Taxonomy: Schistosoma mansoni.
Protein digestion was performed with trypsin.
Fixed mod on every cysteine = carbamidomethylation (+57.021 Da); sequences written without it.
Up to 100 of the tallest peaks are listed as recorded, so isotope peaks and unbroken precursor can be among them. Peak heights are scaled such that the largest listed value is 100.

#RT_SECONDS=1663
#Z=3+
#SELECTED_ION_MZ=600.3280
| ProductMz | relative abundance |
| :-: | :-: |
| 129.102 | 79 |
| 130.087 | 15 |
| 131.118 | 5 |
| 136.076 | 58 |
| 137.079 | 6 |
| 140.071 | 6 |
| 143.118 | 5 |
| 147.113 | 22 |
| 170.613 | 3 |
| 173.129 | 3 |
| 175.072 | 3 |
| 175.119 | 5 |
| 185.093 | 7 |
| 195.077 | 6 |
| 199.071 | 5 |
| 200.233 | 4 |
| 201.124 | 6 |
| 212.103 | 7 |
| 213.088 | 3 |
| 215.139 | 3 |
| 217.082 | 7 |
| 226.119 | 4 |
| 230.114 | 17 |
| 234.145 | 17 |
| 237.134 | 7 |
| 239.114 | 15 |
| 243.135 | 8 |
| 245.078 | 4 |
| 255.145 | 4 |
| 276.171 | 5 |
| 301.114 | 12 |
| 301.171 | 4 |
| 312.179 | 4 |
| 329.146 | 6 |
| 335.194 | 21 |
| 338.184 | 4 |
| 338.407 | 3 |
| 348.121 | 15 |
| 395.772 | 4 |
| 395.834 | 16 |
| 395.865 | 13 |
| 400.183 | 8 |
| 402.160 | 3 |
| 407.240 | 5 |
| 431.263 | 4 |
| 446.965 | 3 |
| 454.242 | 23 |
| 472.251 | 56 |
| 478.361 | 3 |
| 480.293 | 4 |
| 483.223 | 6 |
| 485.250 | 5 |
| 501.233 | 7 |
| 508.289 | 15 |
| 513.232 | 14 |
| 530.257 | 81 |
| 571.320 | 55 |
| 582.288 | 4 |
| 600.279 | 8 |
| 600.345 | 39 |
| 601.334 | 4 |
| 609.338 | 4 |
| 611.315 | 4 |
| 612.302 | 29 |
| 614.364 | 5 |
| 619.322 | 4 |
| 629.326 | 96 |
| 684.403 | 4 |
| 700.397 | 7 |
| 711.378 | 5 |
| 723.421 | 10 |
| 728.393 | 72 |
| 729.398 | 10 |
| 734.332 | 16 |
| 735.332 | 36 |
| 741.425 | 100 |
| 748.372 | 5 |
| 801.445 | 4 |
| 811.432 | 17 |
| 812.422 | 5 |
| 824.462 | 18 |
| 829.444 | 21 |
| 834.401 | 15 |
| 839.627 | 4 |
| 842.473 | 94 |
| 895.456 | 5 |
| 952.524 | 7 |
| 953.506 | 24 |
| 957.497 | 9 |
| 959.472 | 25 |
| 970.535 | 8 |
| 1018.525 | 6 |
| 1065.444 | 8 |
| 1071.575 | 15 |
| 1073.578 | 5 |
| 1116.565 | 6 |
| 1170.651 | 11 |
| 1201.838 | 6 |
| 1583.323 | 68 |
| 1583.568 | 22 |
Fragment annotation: 147.113 is y1 | 234.145 is y2 | 335.194 is y3 | 472.251 is y4 | 571.320 is y5 | 684.403 is y6 | 741.425 is y7 | 842.473 is y8 | 970.535 is y9 | 1071.575 is y10 | 1170.651 is y11 | 530.257 is b5 | 629.326 is b6 | 728.393 is b7 | 829.444 is b8 | 957.497 is b9 | 129.102 is y1-H2O | 130.087 is y1-NH3 | 454.242 is y4-H2O | 723.421 is y7-H2O | 824.462 is y8-H2O | 952.524 is y9-H2O | 953.506 is y9-NH3 | 513.232 is b5-NH3 | 611.315 is b6-H2O | 612.302 is b6-NH3 | 811.432 is b8-H2O | 812.422 is b8-NH3 | 601.334 is a6 | 700.397 is a7 | 801.445 is a8 | 173.129 is int VT-CO | 201.124 is int VT | 212.103 is int TQ-H2O | 230.114 is int TQ | 237.134 is int VH | 239.114 is int HT | 301.114 is int AND | 329.146 is int NDV | 338.184 is int VHT | 400.183 is int ANDV | 402.160 is int TAND | 407.240 is int GIVH | 729.398 is b7 isotope
Interpretation: KTANDVVTQTGIVHTSK
Reliability: 99%
Modified residues: none
Molecular formula: C76H131N23O27
Theoretical neutral mass: 1797.9585 Da
Explained intensity: 65%
Backbone bonds with an ion: 12 of 16
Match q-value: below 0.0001
Protein match: SH3_10 domain-containing protein (A0A5K4F489)
Protein's organism: Schistosoma mansoni
Neutral mass: 1797.962 Da